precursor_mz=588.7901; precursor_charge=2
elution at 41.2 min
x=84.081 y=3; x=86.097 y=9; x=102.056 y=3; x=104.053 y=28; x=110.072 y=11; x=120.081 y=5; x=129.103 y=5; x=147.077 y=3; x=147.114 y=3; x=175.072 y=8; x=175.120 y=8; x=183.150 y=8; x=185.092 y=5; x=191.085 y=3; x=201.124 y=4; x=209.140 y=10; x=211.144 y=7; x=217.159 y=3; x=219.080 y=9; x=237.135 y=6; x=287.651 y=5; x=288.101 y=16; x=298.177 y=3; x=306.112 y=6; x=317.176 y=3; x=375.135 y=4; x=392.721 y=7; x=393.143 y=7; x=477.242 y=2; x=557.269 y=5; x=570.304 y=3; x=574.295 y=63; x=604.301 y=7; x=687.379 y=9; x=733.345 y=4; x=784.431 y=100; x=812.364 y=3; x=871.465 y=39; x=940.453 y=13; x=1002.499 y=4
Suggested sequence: SSMSPLPSQSR
Certainty: secure, 99%
Mods: none; Elemental formula: C47H81N15O18S; Precursor mass error: +4.4 ppm; Bonds covered: 7 of 10; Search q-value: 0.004; From protein: Transcription factor Gibbin (AHDC1, Q5TGY3); Residues whose order the peaks leave open: S8-S10
Annotated peaks:
x=84.081 y=3 [?]; x=86.097 y=9 [immonium L/I]; x=102.056 y=3 [?]; x=104.053 y=28 [immonium M]; x=110.072 y=11 [?]; x=120.081 y=5 [?]; x=129.103 y=5 [?]; x=147.077 y=3 [a2]; x=147.114 y=3 [?]; x=175.072 y=8 [b2]; x=175.120 y=8 [y1]; x=183.150 y=8 [PL-28 internal]; x=185.092 y=5 [SP internal]; x=191.085 y=3 [SM-28 internal]; x=201.124 y=4 [?]; x=209.140 y=10 [?]; x=211.144 y=7 [PL internal]; x=217.159 y=3 [?]; x=219.080 y=9 [SM internal]; x=237.135 y=6 [?]; x=287.651 y=5 [y5^2]; x=288.101 y=16 [b3-18]; x=298.177 y=3 [SPL internal]; x=306.112 y=6 [b3]; x=317.176 y=3 [?]; x=375.135 y=4 [b4-18]; x=392.721 y=7 [y7^2]; x=393.143 y=7 [b4]; x=477.242 y=2 [y4]; x=557.269 y=5 [y5-17]; x=570.304 y=3 [?]; x=574.295 y=63 [y5]; x=604.301 y=7 [?]; x=687.379 y=9 [y6]; x=733.345 y=4 [?]; x=784.431 y=100 [y7]; x=812.364 y=3 [?]; x=871.465 y=39 [y8]; x=940.453 y=13 [?]; x=1002.499 y=4 [y9]

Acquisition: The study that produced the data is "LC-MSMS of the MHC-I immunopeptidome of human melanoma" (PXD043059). Organism of origin: Homo sapiens. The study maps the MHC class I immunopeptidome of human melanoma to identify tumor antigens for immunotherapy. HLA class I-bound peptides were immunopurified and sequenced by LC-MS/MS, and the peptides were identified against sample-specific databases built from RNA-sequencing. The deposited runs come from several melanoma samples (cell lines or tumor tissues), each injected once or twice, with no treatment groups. Sample details: extract: MHC class I immunoprecipitated peptides. The workflow contained no protease digestion step. The mass spectrometer used for acquisition was orbitrap.